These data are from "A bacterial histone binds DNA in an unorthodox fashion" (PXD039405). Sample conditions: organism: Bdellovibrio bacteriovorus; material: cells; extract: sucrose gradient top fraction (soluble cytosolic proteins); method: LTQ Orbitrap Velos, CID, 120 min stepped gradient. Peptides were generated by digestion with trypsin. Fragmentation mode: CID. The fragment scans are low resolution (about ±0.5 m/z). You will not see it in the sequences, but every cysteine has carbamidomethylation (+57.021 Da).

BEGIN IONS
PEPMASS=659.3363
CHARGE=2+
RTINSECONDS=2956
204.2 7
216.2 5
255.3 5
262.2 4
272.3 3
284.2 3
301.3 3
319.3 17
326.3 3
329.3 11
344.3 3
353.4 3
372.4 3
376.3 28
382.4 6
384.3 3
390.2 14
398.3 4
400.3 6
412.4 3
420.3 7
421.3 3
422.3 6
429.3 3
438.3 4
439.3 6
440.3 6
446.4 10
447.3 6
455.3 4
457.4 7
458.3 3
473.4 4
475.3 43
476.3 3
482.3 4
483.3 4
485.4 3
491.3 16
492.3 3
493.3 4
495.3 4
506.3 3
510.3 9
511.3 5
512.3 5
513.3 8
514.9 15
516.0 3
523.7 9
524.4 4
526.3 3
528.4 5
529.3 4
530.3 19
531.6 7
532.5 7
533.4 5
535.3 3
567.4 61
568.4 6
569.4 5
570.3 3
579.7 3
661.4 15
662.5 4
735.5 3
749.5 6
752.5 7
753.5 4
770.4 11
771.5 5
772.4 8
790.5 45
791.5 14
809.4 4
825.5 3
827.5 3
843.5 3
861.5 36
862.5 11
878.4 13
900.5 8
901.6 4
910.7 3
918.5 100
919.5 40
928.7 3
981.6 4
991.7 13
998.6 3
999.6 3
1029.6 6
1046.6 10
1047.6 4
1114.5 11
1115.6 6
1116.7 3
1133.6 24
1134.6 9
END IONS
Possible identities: {"LASQGAELGTAN(deam)GK": "secure"}
Elemental formula: C54H92N16O22; Precursor mass error: +0.6 ppm; Intensity explained: 63%; Bond coverage: 11 of 13; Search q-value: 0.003; From protein: Uncharacterized protein (Bd0149, Q6MRD8); Species: Bdellovibrio bacteriovorus; Neutral mass: 1316.658 Da; Residues the ladder does not order: L1-A2, G13-K14
What each peak is: y2 at 204.2, b3 at 272.3, y3 at 319.3, y4 at 390.2, b4 at 400.3, a5 at 429.3, b5-H2O at 439.3, b5-NH3 at 440.3, b5 at 457.4, y5 at 491.3, y5 iso1 at 492.3, b6-H2O at 510.3, y11-H2O^2 at 514.9, y11^2 at 523.7, b6 at 528.4, y6-H2O at 530.3, y12^2 at 567.4, y7 at 661.4, y7 iso1 at 662.5, b8-H2O at 752.5, b8 at 770.4, b8 iso1 at 771.5, y8-H2O at 772.4, y8 at 790.5, y8 iso1 at 791.5, b9-H2O at 809.4, b9 at 827.5, y9-H2O at 843.5, y9 at 861.5, y9 iso1 at 862.5, y10 at 918.5, y10 iso1 at 919.5, b10 at 928.7, b11-H2O at 981.6, b11 at 999.6, y11-NH3 at 1029.6, y11 at 1046.6, y11 iso1 at 1047.6, b12 at 1114.5, y12 at 1133.6, y12 iso1 at 1134.6